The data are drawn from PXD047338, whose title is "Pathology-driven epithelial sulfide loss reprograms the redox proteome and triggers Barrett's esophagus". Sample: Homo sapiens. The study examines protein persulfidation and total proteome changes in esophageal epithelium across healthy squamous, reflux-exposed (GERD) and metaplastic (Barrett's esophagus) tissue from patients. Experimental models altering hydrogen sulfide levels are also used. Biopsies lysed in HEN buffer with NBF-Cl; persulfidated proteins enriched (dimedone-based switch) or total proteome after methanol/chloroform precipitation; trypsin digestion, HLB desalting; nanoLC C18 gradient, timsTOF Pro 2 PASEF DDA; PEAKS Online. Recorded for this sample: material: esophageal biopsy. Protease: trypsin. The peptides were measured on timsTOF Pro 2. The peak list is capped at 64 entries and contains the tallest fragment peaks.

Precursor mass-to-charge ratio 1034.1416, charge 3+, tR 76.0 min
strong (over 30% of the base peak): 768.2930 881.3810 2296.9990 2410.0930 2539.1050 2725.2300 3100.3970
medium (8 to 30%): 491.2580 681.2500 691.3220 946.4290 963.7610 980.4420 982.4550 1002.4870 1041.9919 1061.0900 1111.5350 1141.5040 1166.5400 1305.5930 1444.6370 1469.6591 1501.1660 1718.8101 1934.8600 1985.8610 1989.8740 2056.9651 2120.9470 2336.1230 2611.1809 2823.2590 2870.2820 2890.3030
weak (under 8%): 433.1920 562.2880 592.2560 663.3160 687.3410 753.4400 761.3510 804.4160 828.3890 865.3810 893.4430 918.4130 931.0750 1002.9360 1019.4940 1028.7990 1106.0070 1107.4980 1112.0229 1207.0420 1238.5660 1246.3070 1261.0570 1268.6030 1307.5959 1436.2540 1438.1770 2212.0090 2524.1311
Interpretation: VLYDAELSQM(ox)QTHVSDTSVVLSM(diox)DNNR (0.75) or other (0.25)
Fragment assignments:
2725.2300 y24
2296.9990 y20
2539.1050 y22
3100.3970 prec
2410.0930 y21
768.2930 y6
881.3810 y7
980.4420 y8
691.3220 b6
1444.6370 y25^2
1305.5930 y23^2
1934.8600 b17
2120.9470 b19
1469.6591 y13
681.2500 y5
1166.5400 b10
1002.4870 b9-17
491.2580 b4
2870.2820 y25-18
1718.8101 b15
1501.1660 y26^2
804.4160 b7
1019.4940 b9
1002.9360 b18-17^2
1261.0570 y22-18^2
562.2880 b5